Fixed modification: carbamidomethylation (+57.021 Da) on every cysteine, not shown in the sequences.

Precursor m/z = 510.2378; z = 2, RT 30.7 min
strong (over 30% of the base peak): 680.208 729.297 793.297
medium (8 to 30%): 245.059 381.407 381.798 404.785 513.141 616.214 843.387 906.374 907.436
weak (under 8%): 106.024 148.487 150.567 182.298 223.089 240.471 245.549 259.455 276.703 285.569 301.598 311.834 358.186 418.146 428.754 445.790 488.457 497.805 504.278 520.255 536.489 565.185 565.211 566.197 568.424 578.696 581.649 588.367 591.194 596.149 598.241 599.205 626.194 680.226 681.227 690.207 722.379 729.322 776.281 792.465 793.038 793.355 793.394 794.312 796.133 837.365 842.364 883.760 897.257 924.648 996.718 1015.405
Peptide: LLLDM[Oxidation]Y[Phospho]R (confidence 85%); alternatively IILDM[Oxidation]Y[Phospho]R (confidence 10%)
Leucine and isoleucine cannot be told apart here.
Calculated mass: 1018.4559 Da | Precursor error: +5.1 ppm | Share of listed intensity explained: 54% | Bond coverage: 5 of 6 | Neutral mass: 1018.461 Da
Annotated peaks for the first candidate:
m/z 418.146: y2
m/z 565.185: y3
m/z 616.214: y4-CH4SO
m/z 680.208: y4
m/z 729.297: y5-CH4SO
m/z 793.297: y5
m/z 906.374: y6

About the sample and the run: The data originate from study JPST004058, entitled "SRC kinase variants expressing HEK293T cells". The material is from Homo sapiens. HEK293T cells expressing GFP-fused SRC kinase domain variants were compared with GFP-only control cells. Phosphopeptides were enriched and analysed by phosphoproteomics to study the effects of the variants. Experimental condition: strain: HEK293T; material: cell lysate; extract: TiO2 phosphopeptide enrichment. Proteins were proteolysed with trypsin.